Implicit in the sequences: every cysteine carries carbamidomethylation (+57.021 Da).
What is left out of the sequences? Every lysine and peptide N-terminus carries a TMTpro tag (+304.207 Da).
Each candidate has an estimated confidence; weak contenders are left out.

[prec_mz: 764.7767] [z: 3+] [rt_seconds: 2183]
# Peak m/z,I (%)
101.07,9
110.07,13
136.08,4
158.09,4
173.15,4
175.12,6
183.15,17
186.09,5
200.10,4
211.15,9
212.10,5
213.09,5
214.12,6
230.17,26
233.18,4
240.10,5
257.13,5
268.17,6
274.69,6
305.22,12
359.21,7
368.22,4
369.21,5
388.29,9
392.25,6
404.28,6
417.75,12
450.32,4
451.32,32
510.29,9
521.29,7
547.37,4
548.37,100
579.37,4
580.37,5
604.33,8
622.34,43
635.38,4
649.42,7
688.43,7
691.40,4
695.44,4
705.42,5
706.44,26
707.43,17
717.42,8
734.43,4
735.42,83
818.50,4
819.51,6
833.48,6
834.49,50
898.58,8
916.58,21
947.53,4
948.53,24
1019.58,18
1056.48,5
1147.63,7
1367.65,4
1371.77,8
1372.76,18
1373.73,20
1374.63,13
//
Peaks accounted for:
101.07 imm. Q
158.09 int. NA-CO
183.15 int. PL-CO
186.09 int. NA
200.10 int. AQ
211.15 int. PL
214.12 int. VN
257.13 int. QQ
268.17 int. PLG
274.69 y2²⁺
305.22 whole tag
369.21 int. TPLG
392.25 b1
451.32 y1
521.29 b2
548.37 y2
604.33 b3-H2O
622.34 b3
649.42 y3
688.43 y4-H2O
706.44 y4
707.43 a4
717.42 b4-H2O
735.42 b4
819.51 y5
834.49 b5
898.58 y6-H2O
916.58 y6
948.53 b6
1019.58 b7
1147.63 b8
Shortlist:
- SETLVNAQQTPLGTPK (very high, 99%)
PTMs: only the fixed ones; Formula: C88[13C]14H172N22[15N]4O32; Calculated mass: 2291.2982 Da; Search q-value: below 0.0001

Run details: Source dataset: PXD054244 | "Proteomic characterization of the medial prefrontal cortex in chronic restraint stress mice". Origin (species): Mus musculus. Recorded for this sample: material: medial prefrontal cortex. Proteins were subjected to digestion with trypsin. Measured on Orbitrap Fusion Lumos.